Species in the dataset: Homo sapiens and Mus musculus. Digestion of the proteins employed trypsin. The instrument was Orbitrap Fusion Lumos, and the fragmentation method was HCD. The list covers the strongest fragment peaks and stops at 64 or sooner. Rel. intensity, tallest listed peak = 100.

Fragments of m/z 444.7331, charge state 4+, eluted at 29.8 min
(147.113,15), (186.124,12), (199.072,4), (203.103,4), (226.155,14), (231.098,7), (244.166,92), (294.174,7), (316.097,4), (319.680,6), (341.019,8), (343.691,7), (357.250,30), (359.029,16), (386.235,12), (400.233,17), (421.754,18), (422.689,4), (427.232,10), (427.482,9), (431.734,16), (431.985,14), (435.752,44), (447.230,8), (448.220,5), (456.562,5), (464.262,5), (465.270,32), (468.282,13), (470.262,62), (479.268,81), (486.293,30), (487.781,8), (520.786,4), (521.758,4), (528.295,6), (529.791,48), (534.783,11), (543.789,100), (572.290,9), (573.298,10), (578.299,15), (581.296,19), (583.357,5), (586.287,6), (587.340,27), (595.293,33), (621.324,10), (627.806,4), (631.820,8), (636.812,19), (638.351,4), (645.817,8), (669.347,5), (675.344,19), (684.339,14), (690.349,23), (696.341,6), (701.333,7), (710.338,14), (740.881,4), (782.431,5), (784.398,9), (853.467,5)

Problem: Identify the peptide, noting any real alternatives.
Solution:
  ERRPFLASECTELPK	0.99

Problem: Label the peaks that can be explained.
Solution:
m/z 147.113: y1
m/z 244.166: y2
m/z 357.250: y3
m/z 486.293: y4
m/z 587.340: y5
m/z 294.174: y5++
m/z 690.349: y6
m/z 343.691: b5++
m/z 400.233: b6++
m/z 435.752: b7++
m/z 479.268: b8++
m/z 543.789: b9++
m/z 595.293: b10++
m/z 645.817: b11++
m/z 710.338: b12++
m/z 226.155: y2-H2O
m/z 468.282: y4-H2O
m/z 669.347: b5-NH3
m/z 782.431: b6-NH3
m/z 853.467: b7-NH3
m/z 470.262: b8-H2O++
m/z 534.783: b9-H2O++
m/z 586.287: b10-H2O++
m/z 636.812: b11-H2O++
m/z 701.333: b12-H2O++
m/z 203.103: internal TE-CO
m/z 231.098: internal TE

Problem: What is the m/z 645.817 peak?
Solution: That's b11++ at m/z 645.817, in other words the first 11 residues (ERRPFLASECT), charge 2+.